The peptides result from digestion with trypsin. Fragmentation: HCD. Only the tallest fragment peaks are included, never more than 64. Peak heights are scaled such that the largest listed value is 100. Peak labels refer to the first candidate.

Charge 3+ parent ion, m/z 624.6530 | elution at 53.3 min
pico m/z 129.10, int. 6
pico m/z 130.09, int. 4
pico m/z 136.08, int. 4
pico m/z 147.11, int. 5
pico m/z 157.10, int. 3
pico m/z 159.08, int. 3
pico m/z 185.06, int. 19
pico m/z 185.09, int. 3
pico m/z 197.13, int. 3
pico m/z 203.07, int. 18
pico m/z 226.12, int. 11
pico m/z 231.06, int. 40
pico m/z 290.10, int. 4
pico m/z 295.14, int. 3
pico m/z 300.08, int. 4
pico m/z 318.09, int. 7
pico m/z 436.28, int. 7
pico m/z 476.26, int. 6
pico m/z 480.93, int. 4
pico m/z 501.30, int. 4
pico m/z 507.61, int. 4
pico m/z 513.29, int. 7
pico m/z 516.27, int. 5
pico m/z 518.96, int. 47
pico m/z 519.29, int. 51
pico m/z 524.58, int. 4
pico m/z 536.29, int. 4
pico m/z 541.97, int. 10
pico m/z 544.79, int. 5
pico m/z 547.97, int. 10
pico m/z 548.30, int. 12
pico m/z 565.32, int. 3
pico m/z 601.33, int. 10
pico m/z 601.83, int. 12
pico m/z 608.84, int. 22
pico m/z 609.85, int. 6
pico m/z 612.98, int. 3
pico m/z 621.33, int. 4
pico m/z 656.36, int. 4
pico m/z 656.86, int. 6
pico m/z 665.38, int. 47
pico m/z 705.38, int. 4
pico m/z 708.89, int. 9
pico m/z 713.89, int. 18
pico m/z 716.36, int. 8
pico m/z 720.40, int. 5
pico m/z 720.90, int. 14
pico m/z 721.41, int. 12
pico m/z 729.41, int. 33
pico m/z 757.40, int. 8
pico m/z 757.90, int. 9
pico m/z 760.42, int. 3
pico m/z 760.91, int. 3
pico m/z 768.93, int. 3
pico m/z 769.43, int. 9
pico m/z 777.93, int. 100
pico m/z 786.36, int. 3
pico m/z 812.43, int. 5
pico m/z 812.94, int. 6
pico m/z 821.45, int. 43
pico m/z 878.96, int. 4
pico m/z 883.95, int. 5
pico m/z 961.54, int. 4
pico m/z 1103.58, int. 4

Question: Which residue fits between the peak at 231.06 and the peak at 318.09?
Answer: The observed gap, 87.03, agrees with the residue mass of serine (S), 87.03.

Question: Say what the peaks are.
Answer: 147.11 y1 +K, 436.28 y7++, 565.32 y9++ +EE, 608.84 y10++ +S, 665.38 y11++ +L, 729.41 y12++ +Q, 777.93 y13++ +P, 518.96 y13+++, 821.45 y14++ +S, 547.97 y14+++, 878.96 y15++ +D, 231.06 b2 +DD, 318.09 b3 +S, 129.10 y1-H2O, 130.09 y1-NH3, 656.86 y11-NH3++, 720.40 y12-H2O++, 720.90 y12-NH3++, 768.93 y13-H2O++, 769.43 y13-NH3++, 812.94 y14-NH3++, 300.08 b3-H2O, 203.07 a2, 290.10 a3, 157.10 SP-CO internal, 185.09 SP internal, 226.12 PQ internal, 519.29 y13+++ isotope, 548.30 y14+++ isotope

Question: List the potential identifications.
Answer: DDSPQLSEELRRAVEK (confidence 0.99)